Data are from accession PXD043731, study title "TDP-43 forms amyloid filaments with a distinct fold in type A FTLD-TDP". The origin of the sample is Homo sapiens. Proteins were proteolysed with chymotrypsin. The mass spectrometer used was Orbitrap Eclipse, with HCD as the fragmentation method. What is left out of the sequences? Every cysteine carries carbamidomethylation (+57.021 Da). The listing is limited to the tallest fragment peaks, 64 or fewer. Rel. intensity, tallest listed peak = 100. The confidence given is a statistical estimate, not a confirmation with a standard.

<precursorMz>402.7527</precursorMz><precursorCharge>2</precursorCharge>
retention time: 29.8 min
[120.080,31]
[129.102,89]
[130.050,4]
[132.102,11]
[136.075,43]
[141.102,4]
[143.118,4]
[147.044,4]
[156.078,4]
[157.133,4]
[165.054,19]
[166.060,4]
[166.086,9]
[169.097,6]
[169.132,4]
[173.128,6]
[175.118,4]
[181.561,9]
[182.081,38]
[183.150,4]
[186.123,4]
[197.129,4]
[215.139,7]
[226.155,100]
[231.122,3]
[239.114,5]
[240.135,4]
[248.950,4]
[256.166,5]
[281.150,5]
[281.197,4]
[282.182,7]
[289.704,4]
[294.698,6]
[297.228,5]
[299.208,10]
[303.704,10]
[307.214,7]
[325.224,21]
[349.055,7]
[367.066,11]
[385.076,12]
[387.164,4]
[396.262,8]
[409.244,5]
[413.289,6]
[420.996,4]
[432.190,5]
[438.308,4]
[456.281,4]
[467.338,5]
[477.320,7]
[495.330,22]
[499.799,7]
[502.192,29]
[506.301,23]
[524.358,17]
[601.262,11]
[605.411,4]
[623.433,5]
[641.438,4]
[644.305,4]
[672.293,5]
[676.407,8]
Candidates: {"KGLPKVY": "99%"}
PTMs: none
Calculated mass: 803.4905 Da
Error: +0.4 ppm
Intensity explained: 30%
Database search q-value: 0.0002
Organism: Homo sapiens
Measured neutral mass: 803.491 Da
Residues whose order the peaks leave open: none
Peak assignments:
136.075	immonium Y
169.097	b2-NH3
182.081	y1
186.123	b2
281.150	y2
281.197	b3-H2O
282.182	b3-NH3
299.208	b3
303.704	b6-NH3^2
325.224	int PKV
396.262	b4
409.244	y3
438.308	int LPKV
506.301	y4
524.358	b5
605.411	b6-H2O
623.433	b6
676.407	y6